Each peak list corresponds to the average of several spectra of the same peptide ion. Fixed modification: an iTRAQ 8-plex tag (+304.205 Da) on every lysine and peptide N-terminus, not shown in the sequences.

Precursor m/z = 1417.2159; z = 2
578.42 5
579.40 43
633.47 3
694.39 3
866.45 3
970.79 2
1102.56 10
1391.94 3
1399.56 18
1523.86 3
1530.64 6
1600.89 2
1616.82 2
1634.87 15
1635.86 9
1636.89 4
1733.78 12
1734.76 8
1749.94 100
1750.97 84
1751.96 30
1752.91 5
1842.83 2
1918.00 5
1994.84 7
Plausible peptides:
1. GLASGLNGQNSSMIDGGEFDGAK	fairly confident, 90%
Mods: only the fixed ones; Elemental formula: C105[13C]14H193N33[15N]2O42S; Calculated monoisotopic mass: 2832.4173 Da; Intensity explained: 73%; Source protein: Protochlorophyllide reductase C, chloroplastic (PORC, O48741); Order not fixed by the main ion series: G1-S4, G5-Q9, N10-S11, S12-I14, G16-F19, G21-K23
Peak labels: 579.40 [y3], 633.47 [b4], 694.39 [y4], 866.45 [y14^2], 1102.56 [b9], 1530.64 [y12], 1600.89 [y13-NH3], 1616.82 [b14-H2O], 1634.87 [b14], 1635.86 [b14 M+1], 1749.94 [b15], 1750.97 [b15 M+1], 1842.83 [y15-NH3]

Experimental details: This one is from Arabidopsis thaliana. The method of fragmentation was CID. Low-resolution MS/MS; allow 0.5 m/z on fragment masses.